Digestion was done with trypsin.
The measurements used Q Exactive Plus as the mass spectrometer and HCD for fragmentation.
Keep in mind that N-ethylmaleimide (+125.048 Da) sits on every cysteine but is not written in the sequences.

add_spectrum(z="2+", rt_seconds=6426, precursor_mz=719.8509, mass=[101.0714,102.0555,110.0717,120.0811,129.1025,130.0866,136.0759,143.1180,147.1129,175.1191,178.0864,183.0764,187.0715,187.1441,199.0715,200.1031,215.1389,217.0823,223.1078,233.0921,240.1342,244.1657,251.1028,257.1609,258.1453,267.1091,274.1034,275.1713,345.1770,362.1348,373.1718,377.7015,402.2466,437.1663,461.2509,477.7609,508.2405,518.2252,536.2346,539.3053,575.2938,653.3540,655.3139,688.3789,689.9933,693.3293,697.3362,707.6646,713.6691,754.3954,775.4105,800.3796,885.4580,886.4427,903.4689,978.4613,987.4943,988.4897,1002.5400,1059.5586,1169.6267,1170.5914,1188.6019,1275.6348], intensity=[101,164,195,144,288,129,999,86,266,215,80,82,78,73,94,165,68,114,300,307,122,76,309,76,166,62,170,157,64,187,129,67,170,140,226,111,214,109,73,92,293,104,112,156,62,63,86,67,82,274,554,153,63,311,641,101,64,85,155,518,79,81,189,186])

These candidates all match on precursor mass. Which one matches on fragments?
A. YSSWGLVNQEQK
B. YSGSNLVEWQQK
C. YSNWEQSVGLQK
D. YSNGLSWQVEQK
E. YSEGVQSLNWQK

It is E, YSEGVQSLNWQK. Per candidate, the matched b and y ions number 5 for A, 5 for B, 5 for C, 5 for D and 15 for E.

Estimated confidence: very strong
Assignments: [(136.08, "immonium Y"), (903.47, "y7"), (775.41, "y6"), (1059.56, "y9"), (886.44, "y7-NH3"), (251.10, "b2"), (233.09, "b2-H2O"), (223.11, "a2"), (575.29, "y4"), (129.10, "y1-H2O"), (147.11, "y1"), (461.25, "y3"), (508.24, "a5"), (1188.60, "y10"), (362.13, "b3-H2O"), (1275.63, "y11"), (274.10, "int SEG"), (258.15, "y2-NH3"), (102.06, "immonium E"), (275.17, "y2"), (688.38, "y5"), (1002.54, "y8"), (437.17, "b4"), (373.17, "int SEGV"), (130.09, "y1-NH3"), (217.08, "int SE"), (518.23, "b5-H2O"), (101.07, "immonium Q"), (978.46, "b9"), (199.07, "int SE-H2O"), (1170.59, "y10-H2O"), (187.07, "int EG"), (257.16, "y2-H2O"), (536.23, "b5"), (885.46, "y7-H2O")]